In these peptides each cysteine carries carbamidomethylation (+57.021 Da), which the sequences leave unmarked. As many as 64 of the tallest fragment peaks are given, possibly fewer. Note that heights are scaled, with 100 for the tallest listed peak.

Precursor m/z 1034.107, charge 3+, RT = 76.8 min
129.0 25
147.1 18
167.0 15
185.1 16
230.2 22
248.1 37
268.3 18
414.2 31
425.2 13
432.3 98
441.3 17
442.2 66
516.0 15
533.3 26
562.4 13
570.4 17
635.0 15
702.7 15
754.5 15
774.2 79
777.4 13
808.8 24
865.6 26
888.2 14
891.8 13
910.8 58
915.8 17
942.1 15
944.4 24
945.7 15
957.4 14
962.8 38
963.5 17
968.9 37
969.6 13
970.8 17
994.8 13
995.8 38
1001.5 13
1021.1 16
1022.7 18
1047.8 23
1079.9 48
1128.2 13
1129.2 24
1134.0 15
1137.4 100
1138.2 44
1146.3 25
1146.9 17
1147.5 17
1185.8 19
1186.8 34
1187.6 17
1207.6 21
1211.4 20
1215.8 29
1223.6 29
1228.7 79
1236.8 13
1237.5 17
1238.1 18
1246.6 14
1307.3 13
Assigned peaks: y(1) +K (147.1); y(2) +T (248.1); y(4) +PS (432.3); b(4) (442.2); b(7) +AQI (754.5); b(11)^2+ (635.0); b(13)^2+ +YD (774.2); b(17)^2+ (1022.7); b(18)^2+ +D (1079.9); b(19)^2+ +D (1137.4); y(2)-H2O (230.2); b(4)-NH3 (425.2); b(20)-H3PO4^2+ (1146.3); b(15)-H3PO4^2+ or b(8)-NH3 (865.6); prec-H3PO4^3+ (1001.5)
Peptide: RVADAQIQRETYDS(ph)NESDDDVT(ph)PSTK
Reliability: 0.40
Alternatives: RVADAQIQRETYDS(ph)NES(ph)DDDVTPSTK (0.25); RVADAQIQRETYDSNES(ph)DDDVT(ph)PSTK (0.20); RVADAQIQRETY(ph)DSNESDDDVT(ph)PSTK (0.05)
Protein match: Nucleoporin NUP2 (NUP2, P32499); Position in protein: 4-29; Organism: Saccharomyces cerevisiae; Observed mass: 3099.299 Da

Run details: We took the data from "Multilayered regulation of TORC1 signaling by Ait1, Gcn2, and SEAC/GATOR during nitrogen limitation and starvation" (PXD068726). Material from Saccharomyces cerevisiae was analysed. Digestion enzyme: trypsin. Spectra from Orbitrap Fusion Lumos. Fragment tolerance: 0.5 m/z.